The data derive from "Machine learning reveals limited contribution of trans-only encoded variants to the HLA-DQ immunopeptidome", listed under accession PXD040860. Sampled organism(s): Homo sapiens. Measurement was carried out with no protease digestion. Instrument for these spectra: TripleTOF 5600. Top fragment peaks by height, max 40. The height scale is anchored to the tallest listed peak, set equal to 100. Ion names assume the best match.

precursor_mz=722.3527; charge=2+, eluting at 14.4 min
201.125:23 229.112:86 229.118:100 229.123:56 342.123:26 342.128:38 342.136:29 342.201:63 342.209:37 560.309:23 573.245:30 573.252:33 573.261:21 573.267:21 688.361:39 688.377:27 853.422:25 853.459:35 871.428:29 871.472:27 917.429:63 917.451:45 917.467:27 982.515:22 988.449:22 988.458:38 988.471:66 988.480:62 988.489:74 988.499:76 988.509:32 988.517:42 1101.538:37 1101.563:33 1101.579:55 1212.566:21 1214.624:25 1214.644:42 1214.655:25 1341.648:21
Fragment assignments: y5 = 573.252; b5 = 573.267; y8-18 = 853.422; b8-18 = 853.459; y8 = 871.428; b8 = 871.472; y9-17 = 982.515; b11 = 1212.566
Leading candidate: EDSIKGLQPEDVN, probability 90%
Modifications: none | Monoisotopic mass: 1442.6889 Da | Mass error: +1.3 ppm | Share of listed intensity explained: 13% | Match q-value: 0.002 | Protein match: Sodium/myo-inositol cotransporter (SLC5A3, P53794) | Taxon: Homo sapiens | Measured neutral mass: 1442.691 Da | Residues the ladder does not order: E1-K5, G6-Q8, P9-D11, V12-N13